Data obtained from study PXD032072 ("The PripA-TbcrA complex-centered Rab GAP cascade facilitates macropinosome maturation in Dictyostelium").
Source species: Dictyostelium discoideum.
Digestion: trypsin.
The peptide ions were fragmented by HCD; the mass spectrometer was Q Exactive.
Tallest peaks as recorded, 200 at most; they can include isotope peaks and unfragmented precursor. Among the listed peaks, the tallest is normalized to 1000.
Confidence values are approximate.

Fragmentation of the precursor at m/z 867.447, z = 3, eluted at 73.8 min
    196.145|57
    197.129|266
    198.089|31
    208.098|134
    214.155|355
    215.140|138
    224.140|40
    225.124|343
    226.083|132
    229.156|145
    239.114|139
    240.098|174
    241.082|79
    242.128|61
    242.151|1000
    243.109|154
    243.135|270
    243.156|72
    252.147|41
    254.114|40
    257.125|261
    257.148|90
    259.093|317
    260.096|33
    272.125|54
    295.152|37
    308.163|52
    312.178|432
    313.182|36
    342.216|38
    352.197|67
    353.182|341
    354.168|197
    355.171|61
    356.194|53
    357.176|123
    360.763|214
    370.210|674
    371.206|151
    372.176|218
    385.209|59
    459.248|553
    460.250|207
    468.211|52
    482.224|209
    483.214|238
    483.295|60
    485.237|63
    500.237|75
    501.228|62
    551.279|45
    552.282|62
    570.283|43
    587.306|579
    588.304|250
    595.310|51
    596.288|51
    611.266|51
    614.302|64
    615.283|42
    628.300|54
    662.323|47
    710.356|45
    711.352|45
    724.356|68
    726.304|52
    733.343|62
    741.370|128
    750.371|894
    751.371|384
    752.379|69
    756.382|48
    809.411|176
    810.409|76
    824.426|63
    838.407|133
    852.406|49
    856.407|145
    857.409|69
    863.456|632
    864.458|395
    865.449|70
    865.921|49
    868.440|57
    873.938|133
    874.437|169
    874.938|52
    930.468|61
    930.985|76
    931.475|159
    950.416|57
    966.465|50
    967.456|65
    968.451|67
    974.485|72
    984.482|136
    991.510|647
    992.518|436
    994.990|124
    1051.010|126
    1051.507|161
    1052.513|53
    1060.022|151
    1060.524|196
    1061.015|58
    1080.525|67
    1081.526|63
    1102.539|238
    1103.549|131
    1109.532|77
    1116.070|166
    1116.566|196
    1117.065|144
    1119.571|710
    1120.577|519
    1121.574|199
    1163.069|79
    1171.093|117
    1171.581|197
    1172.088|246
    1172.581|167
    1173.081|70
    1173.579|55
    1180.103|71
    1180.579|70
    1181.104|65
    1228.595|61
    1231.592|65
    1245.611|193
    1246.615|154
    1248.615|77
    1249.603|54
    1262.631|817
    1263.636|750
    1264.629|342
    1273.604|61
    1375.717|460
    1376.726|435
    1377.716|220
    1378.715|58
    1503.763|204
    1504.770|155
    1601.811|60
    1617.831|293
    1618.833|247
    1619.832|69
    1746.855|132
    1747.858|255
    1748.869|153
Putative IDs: {"IQQIEELENQLE(+14.02)QQLYQFHR": "highly likely"}
PTMs: methylation on E12 | Calculated monoisotopic mass: 2599.3031 Da | Explained intensity: 79% | Cleavages seen: 17 of 19 | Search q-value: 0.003 | From protein: PH domain-containing protein DDB_G0275795 (DDB_G0275795, Q1ZXL0) | Position in protein: 710-729 | Taxon: Dictyostelium discoideum | Observed mass: 2599.319 Da
Peak labels: 214.155 (a(2)), 215.140 (int(IE-CO)), 224.140 (b(2)-H2O), 225.124 (b(2)-NH3), 229.156 (int(LE(+14.02)-CO)), 241.082 (int(EE-H2O)), 242.151 (b(2)), 243.109 (int(NQ)), 243.135 (int(IE)), 243.156 (b(2) isotope), 254.114 (int(E(+14.02)Q-H2O)), 257.125 (int(QQ)), 257.148 (int(LE(+14.02))), 259.093 (int(EE)), 260.096 (int(EE) isotope), 272.125 (int(E(+14.02)Q)), 295.152 (y(2)-NH3), 312.178 (y(2)), 313.182 (y(2) isotope), 342.216 (a(3)), 352.197 (b(3)-H2O), 353.182 (b(3)-NH3), 354.168 (int(IEE-H2O)), 355.171 (int(IEE-H2O) isotope), 356.194 (int(NQL)), 357.176 (int(LEN)), 370.210 (b(3)), 372.176 (int(IEE)), 385.209 (int(QLE(+14.02))), 459.248 (y(3)), 460.250 (y(3) isotope), 483.295 (b(4)), 485.237 (int(LENQ)), 500.237 (int(QIEE)), 552.282 (int(LYQF)), 570.283 (y(4)-NH3), 587.306 (y(4)), 588.304 (y(4) isotope), 595.310 (b(5)-NH3), 724.356 (b(6)-NH3), 733.343 (y(5)-NH3), 741.370 (b(6)), 750.371 (y(5)), 751.371 (y(5) isotope), 752.379 (y(5) 2nd isotope), 809.411 (y(12)(2+)), 863.456 (y(6)), 864.458 (y(6) isotope), 873.938 (y(13)(2+)), 874.437 (y(13)(2+) isotope), 874.938 (y(13)(2+) 2nd isotope), 930.468 (y(14)(2+)), 974.485 (y(7)-NH3), 991.510 (y(7)), 992.518 (y(7) isotope), 994.990 (y(15)(2+)), 1051.010 (y(16)-NH3(2+)), 1051.507 (y(16)-NH3(2+) isotope), 1080.525 (b(9)-NH3), 1081.526 (b(9)-NH3 isotope), 1102.539 (y(8)-NH3), 1103.549 (y(8)-NH3 isotope), 1116.070 (y(17)(2+)), 1116.566 (y(17)(2+) isotope), 1117.065 (y(17)(2+) 2nd isotope), 1119.571 (y(8)), 1120.577 (y(8) isotope), 1121.574 (y(8) 2nd isotope), 1171.093 (y(18)-H2O(2+)), 1171.581 (y(18)-NH3(2+)), 1172.088 (y(18)-NH3(2+) isotope), 1172.581 (y(18)-NH3(2+) 2nd isotope), 1173.081 (y(18)-NH3(2+) 3rd isotope), 1180.103 (y(18)(2+)), 1245.611 (y(9)-NH3), 1246.615 (y(9)-NH3 isotope), 1262.631 (y(9)), 1263.636 (y(9) isotope), 1264.629 (y(9) 2nd isotope), 1375.717 (y(10)), 1376.726 (y(10) isotope), 1503.763 (y(11)), 1504.770 (y(11) isotope), 1617.831 (y(12)), 1618.833 (y(12) isotope), 1619.832 (y(12) 2nd isotope), 1746.855 (y(13)), 1747.858 (y(13) isotope), 1748.869 (y(13) 2nd isotope)